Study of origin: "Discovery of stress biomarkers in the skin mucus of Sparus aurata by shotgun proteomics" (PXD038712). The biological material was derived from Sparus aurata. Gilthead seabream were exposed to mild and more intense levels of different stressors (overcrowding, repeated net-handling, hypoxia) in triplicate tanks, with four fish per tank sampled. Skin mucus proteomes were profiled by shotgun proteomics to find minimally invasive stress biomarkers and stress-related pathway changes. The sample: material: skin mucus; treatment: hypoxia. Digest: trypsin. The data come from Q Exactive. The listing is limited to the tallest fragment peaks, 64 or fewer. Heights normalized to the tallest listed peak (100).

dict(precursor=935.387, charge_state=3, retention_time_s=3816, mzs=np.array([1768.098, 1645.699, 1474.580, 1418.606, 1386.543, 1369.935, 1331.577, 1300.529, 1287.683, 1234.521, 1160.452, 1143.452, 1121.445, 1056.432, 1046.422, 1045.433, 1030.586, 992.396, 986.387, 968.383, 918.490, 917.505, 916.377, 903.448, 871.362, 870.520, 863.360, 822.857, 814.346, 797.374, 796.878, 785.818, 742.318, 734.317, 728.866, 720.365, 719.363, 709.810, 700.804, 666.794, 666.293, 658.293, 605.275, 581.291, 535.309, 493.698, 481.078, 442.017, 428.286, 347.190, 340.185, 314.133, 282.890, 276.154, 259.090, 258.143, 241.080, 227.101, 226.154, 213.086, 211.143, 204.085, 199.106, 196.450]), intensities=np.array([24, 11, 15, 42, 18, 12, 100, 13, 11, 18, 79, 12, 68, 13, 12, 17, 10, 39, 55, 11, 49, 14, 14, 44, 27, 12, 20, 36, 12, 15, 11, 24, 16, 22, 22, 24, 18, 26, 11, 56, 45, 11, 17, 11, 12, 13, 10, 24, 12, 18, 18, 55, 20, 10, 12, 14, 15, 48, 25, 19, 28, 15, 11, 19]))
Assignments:
1331.58  y11
1160.45  b10
1121.45  y9
666.79  y11^2 13C
314.13  PES internal
227.10  PE internal
666.29  y11^2
1418.61  y12
992.40  y8
822.86  y14^2
211.14  PL internal
871.36  y15-H2O^2
709.81  y12^2
226.15  PK internal
785.82  b14^2
734.32  y6
863.36  y7
213.09  DP internal
347.19  y3
340.19  PLE internal
1386.54  b12
1234.52  y10
1045.43  b9
605.28  y5
742.32  PKEEEE internal
241.08  EE-H2O internal
258.14  y2-H2O
916.38  b8
814.35  y14-NH3^2
259.09  EE internal
199.11  PE-CO internal
658.29  b6
700.80  y12-H2O^2
276.15  y2
Rank 1: SSPKEEEEEDPESPLEEEEEEAEK
Conf.: 90%
Modified residues: none
Elemental formula: C114H174N26O56
Calculated monoisotopic mass: 2803.1567 Da
Matched intensity: 65%
Observed mass: 2803.139 Da
Residues whose order the peaks leave open: S1-E6, P11-E12, E23-K24